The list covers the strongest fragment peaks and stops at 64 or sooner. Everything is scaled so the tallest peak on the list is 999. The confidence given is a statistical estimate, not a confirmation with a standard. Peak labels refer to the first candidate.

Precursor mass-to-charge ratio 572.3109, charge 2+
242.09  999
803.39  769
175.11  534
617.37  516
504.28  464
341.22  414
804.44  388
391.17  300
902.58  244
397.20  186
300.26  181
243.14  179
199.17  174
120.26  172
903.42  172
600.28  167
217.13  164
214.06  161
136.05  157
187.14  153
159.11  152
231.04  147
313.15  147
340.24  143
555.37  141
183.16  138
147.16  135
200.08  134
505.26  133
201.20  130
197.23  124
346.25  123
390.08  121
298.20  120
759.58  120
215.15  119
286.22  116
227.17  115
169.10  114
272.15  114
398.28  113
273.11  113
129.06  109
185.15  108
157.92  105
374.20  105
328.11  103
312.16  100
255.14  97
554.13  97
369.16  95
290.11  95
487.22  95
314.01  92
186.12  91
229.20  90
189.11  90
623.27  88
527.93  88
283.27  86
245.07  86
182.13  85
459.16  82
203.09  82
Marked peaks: 175.11 is y1 | 290.11 is y2 | 391.17 is y3 | 504.28 is y4 | 617.37 is y5 | 803.39 is y6 | 902.58 is y7 | 242.09 is b2 | 341.22 is b3 | 272.15 is y2-H2O | 374.20 is y3-NH3 | 487.22 is y4-NH3 | 623.27 is b5-NH3 | 214.06 is a2 | 313.15 is a3 | 159.11 is imm(W) | 505.26 is y4 13C | 804.44 is y6 13C | 903.42 is y7 13C
Match: [Acetyl]-AQVWLLTDR
Est. probability: 99%
Lower-ranked matches: -
Precursor mass error: -1.0 ppm
Backbone bonds with an ion: 7 of 8
From protein: N-acetylaspartylglutamate synthase A (Rimkla, Q6PFX8)
Protein positions: 3-11

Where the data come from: Sample species: Mus musculus. Sample details: material: spinal cord lysate; extract: SDS-PAGE gel slice, in-gel trypsin digest. MS used: Orbitrap Fusion Lumos. The fragment scans are low resolution (about ±0.5 m/z).